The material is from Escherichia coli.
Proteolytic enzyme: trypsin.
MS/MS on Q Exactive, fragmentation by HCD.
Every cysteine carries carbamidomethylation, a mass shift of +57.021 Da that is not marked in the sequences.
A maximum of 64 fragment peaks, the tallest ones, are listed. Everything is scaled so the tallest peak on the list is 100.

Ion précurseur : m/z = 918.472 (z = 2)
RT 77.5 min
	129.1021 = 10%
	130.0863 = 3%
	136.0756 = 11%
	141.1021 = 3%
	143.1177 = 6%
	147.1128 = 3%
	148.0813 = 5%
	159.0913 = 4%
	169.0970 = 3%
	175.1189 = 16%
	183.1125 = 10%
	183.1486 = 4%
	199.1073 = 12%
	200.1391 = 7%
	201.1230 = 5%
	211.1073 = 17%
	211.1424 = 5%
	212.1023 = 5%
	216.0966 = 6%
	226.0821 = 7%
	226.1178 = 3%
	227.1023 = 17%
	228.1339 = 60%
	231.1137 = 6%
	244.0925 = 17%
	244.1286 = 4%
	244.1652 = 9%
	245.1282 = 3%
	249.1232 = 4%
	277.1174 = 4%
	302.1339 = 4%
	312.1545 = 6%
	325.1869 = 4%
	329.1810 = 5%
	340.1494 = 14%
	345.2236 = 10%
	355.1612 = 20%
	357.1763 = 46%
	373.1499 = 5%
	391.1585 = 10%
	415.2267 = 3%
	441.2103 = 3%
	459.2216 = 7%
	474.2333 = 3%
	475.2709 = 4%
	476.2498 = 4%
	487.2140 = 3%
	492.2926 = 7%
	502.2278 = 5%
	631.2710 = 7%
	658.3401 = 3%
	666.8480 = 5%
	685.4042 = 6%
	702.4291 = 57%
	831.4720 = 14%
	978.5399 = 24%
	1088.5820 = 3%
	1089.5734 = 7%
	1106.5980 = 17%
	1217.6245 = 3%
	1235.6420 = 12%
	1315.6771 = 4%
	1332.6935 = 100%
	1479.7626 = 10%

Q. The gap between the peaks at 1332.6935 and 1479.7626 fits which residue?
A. A difference of 147.0691 is observed; it matches phenylalanine (F), residue mass 147.0684.

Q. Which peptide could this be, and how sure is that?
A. LNEFPEQFEPLFGLR
Confidence: 0.99

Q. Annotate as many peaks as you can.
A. 175.1189 [y1+]; 183.1486 [int(PL-CO)]; 199.1073 [int(PE-CO)]; 200.1391 [a2+]; 211.1073 [b2-NH3+]; 211.1424 [int(PL)]; 216.0966 [int(NE-CO)]; 226.0821 [int(NE-H2O)]; 227.1023 [int(PE)]; 228.1339 [b2+]; 244.0925 [int(NE)]; 245.1282 [int(FP)]; 249.1232 [int(EF-CO)]; 277.1174 [int(EF)]; 329.1810 [a3+]; 340.1494 [b3-NH3+]; 345.2236 [y3+]; 355.1612 [int(PEQ)]; 357.1763 [b3+]; 373.1499 [int(NEF-H2O)]; 391.1585 [int(NEF)]; 475.2709 [y4-NH3+]; 487.2140 [b4-NH3+]; 492.2926 [y4+]; 502.2278 [int(FPEQ)]; 631.2710 [int(PEQFE)]; 658.3401 [y11-NH3++]; 666.8480 [y11++]; 685.4042 [y6-NH3+]; 702.4291 [y6+]; 831.4720 [y7+]; 978.5399 [y8+]; 1088.5820 [y9-H2O+]; 1089.5734 [y9-NH3+]; 1106.5980 [y9+]; 1217.6245 [y10-H2O+]; 1235.6420 [y10+]; 1315.6771 [y11-NH3+]; 1332.6935 [y11+]; 1479.7626 [y12+]